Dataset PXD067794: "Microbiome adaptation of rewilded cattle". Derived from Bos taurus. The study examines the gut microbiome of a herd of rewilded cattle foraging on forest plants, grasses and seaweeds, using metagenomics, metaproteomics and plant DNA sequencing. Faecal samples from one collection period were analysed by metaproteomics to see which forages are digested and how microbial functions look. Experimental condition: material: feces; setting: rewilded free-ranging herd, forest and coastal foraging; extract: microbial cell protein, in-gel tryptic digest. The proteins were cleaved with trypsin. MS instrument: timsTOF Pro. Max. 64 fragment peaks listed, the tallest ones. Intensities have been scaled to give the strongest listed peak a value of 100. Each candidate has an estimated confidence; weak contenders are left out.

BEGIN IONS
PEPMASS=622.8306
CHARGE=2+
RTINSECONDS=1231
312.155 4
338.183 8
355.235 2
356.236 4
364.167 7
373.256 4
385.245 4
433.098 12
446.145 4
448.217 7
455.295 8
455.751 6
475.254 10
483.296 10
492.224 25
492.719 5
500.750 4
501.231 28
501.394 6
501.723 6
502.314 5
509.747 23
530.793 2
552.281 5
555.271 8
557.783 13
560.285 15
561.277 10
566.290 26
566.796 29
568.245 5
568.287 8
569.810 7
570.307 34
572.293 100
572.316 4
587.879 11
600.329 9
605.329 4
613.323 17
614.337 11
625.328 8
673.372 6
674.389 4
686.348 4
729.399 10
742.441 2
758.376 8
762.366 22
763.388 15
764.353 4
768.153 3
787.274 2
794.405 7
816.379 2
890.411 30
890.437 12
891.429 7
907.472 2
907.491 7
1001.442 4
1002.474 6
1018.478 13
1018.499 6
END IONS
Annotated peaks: 338.183 (y2 +YR), 572.293 (y4 +PH), 762.366 (y5 +W(+3.99)), 890.437 (y6 +Q), 1018.478 (y7 +Q), 509.747 (y7(2+)), 566.290 (y8(2+) +I), 355.235 (b3 +IIQ), 483.296 (b4 +Q), 673.372 (b5 +W(+3.99)), 907.472 (b7 +PH), 555.271 (y4-NH3), 1001.442 (y7-NH3), 501.231 (y7-NH3(2+)), 557.783 (y8-NH3(2+)), 455.295 (a4), 560.285 (int. IQQW(+3.99)), 566.796 (y8(2+) isotope)
Likeliest peptide: IIQQW(+3.99)PHYR [90%]
Modifications: oxidation to kynurenine on W5
Intensity explained: 48%
Bond coverage: 6 of 8
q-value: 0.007
Species: Bos taurus
Precursor neutral mass: 1243.647 Da
Order not fixed by the main ion series: P6-H7, Y8-R9